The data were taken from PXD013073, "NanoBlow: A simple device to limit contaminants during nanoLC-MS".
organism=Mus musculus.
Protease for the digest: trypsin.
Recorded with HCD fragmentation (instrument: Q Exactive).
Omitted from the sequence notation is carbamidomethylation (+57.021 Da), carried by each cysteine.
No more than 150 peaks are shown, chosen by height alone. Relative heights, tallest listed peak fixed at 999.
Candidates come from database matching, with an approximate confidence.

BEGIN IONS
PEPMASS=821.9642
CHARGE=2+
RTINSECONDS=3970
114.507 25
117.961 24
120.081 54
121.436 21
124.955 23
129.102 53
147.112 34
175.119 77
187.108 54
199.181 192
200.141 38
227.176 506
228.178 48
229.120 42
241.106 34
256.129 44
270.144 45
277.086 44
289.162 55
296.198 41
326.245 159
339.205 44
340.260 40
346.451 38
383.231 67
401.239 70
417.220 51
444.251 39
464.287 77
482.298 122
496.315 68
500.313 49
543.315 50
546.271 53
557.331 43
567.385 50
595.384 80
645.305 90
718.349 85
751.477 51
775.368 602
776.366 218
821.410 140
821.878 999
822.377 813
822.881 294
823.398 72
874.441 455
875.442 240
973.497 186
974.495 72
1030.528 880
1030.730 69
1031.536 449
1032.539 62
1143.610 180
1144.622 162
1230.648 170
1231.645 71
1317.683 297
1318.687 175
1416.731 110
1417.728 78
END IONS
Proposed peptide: LLVSSIGVVGTAEQNR
P(correct): 99%
Competing matches: none
PTMs: none | Formula: C70H123N21O24 | Calculated monoisotopic mass: 1641.9050 Da | Mass error: +5.4 ppm | Matched intensity: 63% | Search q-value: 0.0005 | Measured neutral mass: 1641.914 Da | Peptide ends: one end was not made by the enzyme
Fragment assignments:
| m/z | ion |
|---|---|
| 1030.528 | y10 |
| 775.368 | y7 |
| 227.176 | b2 |
| 874.441 | y8 |
| 1031.536 | y10 iso1 |
| 1317.683 | y13 |
| 875.442 | y8 iso1 |
| 776.366 | y7 iso1 |
| 199.181 | a2 |
| 973.497 | y9 |
| 1143.610 | y11 |
| 1318.687 | y13 iso1 |
| 1230.648 | y12 |
| 1144.622 | y11 iso1 |
| 326.245 | b3 |
| 482.298 | b5-H2O |
| 1416.731 | y14 |
| 718.349 | y6 |
| 595.384 | b6-H2O |
| 1417.728 | y14 iso1 |
| 175.119 | y1 |
| 974.495 | y9 iso1 |
| 1231.645 | y12 iso1 |
| 1032.539 | y10 iso2 |
| 289.162 | y2 |
| 187.108 | int(VS) |
| 546.271 | y4 |
| 417.220 | y3 |
| 751.477 | b8-H2O |
| 500.313 | b5 |
| 228.178 | b2 iso1 |